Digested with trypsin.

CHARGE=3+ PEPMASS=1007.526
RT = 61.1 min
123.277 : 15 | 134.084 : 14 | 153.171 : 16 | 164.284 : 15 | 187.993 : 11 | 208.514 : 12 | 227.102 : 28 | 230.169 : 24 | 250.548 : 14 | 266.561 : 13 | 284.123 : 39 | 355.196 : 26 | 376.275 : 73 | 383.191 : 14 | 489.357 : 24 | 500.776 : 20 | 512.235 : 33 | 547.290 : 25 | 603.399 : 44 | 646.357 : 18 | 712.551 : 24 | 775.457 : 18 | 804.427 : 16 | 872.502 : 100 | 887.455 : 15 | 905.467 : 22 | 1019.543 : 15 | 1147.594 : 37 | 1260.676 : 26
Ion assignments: 376.275 = y_1; 489.357 = y_2; 603.399 = y_3; 775.457 = y_5; 872.502 = y_6; 1019.543 = y_7; 547.290 = b_3; 646.357 = b_4; 804.427 = b_6; 905.467 = b_7; 1147.594 = b_9; 1260.676 = b_10; 887.455 = b_7-H2O; 227.102 = int. PE; 284.123 = int. PEG; 383.191 = int. PEGV; 512.235 = int. PEGVE; 230.169 = whole tag
First choice: [+229.1629]-TTDVTGTIELPEGVEMVM[+15.9949]PGDNIK[+229.1629], strong; or [+229.1629]-TTDVTGTIELPEGVEM[+15.9949]VMPGDNIK[+229.1629], very weak
Same sequence; the site is what is uncertain.
Monoisotopic mass: 3019.5499 Da
Residues whose order the peaks leave open: T1-D3, T5-G6, I8-E9, P11-V17, G20-D21